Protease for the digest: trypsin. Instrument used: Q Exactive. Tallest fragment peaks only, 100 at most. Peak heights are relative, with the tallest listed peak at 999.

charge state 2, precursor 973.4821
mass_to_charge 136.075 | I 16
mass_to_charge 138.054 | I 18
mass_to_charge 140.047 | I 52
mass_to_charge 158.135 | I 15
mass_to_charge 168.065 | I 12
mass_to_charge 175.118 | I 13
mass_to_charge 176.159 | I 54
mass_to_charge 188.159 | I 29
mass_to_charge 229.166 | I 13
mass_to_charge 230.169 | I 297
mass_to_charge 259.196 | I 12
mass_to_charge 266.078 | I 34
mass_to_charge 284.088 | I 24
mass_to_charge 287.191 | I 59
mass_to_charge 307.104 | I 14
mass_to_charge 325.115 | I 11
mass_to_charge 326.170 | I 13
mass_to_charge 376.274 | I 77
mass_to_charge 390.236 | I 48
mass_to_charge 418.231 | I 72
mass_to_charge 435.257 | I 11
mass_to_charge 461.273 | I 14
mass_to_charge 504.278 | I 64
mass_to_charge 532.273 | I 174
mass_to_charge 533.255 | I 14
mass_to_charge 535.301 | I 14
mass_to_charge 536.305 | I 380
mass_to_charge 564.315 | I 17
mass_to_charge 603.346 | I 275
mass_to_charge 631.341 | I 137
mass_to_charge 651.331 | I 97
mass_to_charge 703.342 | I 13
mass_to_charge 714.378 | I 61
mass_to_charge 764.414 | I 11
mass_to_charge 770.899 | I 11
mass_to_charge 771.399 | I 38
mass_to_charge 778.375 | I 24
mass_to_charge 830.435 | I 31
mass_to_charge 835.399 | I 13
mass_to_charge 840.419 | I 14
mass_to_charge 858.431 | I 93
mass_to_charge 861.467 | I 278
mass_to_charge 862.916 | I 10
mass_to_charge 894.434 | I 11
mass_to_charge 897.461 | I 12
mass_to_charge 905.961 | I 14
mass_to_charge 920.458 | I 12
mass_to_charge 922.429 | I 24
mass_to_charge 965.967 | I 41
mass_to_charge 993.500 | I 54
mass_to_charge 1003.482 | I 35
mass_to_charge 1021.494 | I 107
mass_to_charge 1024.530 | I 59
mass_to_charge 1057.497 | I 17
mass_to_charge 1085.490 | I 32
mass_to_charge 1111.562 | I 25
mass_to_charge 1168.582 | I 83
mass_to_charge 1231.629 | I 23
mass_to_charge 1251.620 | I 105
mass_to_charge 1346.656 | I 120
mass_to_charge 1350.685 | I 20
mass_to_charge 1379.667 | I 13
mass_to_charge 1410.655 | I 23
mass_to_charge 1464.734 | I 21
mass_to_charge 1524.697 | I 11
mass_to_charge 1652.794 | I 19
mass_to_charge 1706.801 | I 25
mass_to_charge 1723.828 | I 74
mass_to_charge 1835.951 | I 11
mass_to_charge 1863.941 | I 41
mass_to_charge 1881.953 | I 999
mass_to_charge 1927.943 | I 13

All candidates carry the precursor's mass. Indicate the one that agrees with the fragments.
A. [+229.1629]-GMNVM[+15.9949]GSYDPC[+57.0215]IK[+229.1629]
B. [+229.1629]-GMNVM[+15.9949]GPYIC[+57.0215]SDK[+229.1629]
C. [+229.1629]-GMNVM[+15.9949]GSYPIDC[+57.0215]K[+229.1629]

C
The b and y ion matches total 13 for A, 9 for B and 17 for C.

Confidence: very high
Fragment matches: {"y1+": 376.274, "y2+": 536.305, "y3+": 651.331, "y4+": 764.414, "y5+": 861.467, "y6+": 1024.530, "y7+": 1111.562, "y8+": 1168.582, "b1+": 287.191, "b2+": 418.231, "b3+": 532.273, "b4+": 631.341, "b5+": 778.375, "b6+": 835.399, "b7+": 922.429, "b8+": 1085.490, "b11+": 1410.655, "y9-CH4SO+": 1251.620, "y10-CH4SO+": 1350.685, "y11-CH4SO+": 1464.734, "b5-CH4SO+": 714.378, "b6-CH4SO+": 771.399, "b7-CH4SO+": 858.431, "b8-CH4SO+": 1021.494, "b10-CH4SO+": 1231.629, "b11-CH4SO+": 1346.656, "a1+": 259.196, "a2+": 390.236, "a3+": 504.278, "a4+": 603.346, "a7+": 894.434, "a8+": 1057.497, "internal PID": 326.170, "Y immonium": 136.075, "intact tag": 230.169}